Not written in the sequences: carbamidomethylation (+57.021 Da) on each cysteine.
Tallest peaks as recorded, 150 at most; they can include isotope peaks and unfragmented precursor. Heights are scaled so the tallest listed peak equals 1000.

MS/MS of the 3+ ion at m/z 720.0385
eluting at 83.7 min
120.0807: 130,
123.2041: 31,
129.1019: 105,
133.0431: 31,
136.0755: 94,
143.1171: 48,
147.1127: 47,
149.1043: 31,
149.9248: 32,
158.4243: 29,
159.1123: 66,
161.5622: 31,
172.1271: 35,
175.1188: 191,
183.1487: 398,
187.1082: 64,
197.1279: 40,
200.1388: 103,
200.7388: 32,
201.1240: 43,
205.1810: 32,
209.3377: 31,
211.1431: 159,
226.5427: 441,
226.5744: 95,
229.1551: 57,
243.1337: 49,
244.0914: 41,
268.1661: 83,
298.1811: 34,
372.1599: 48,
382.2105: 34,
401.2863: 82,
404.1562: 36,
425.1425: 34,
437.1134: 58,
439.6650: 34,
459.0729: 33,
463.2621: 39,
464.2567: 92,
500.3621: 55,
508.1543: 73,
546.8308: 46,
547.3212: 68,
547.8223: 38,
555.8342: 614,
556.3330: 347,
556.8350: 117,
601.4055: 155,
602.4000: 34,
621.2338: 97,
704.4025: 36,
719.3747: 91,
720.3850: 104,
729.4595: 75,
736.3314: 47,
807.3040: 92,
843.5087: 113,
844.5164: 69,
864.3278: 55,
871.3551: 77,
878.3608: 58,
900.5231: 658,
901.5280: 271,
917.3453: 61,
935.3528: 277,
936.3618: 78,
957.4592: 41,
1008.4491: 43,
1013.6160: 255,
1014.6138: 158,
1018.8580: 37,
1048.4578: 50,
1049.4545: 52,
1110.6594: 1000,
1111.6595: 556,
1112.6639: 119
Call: ACEM(ox)LADAGIPLGNQTVLLR
Match confidence: 99%
PTMs: oxidation on M4
Elemental formula: C91H156N26O30S2
Calculated monoisotopic mass: 2157.0922 Da
Mass error: +0.7 ppm
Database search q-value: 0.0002
Protein: L-lysine 2,3-aminomutase (ablA, A0ABX5QU99)
Location: 246-265
Assigned peaks: 133.0431 imm. C(cam); 175.1188 y1; 183.1487 int(IP-CO); 201.1240 int(TV); 211.1431 int(IP); 244.0914 int(DAG); 268.1661 int(GIP); 382.2105 int(PLGN); 401.2863 y3; 437.1134 int(CEM(ox)); 500.3621 y4; 508.1543 b4; 546.8308 y10-H2O^2+; 547.3212 y10-NH3^2+; 547.8223 y10-NH3^2+ isotope; 555.8342 y10^2+; 556.3330 y10^2+ isotope; 556.8350 y10^2+ 2nd isotope; 601.4055 y5; 621.2338 b5; 729.4595 y6; 807.3040 b7; 843.5087 y7; 844.5164 y7 isotope; 871.3551 b9-CH4SO; 900.5231 y8; 901.5280 y8 isotope; 917.3453 b9-H2O; 935.3528 b9; 936.3618 b9 isotope; 1013.6160 y9; 1014.6138 y9 isotope; 1048.4578 b10; 1049.4545 b10 isotope; 1110.6594 y10; 1111.6595 y10 isotope; 1112.6639 y10 2nd isotope

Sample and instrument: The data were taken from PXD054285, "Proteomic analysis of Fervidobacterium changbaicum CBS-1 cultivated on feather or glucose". Species: Fervidobacterium changbaicum. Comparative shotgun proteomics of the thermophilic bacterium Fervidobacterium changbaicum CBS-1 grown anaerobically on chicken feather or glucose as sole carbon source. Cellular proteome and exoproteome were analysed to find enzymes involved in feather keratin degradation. Conditions of this sample: strain: CBS-1; genome: CP026721. Enzyme: trypsin. The measurements were made on Orbitrap Exploris 480.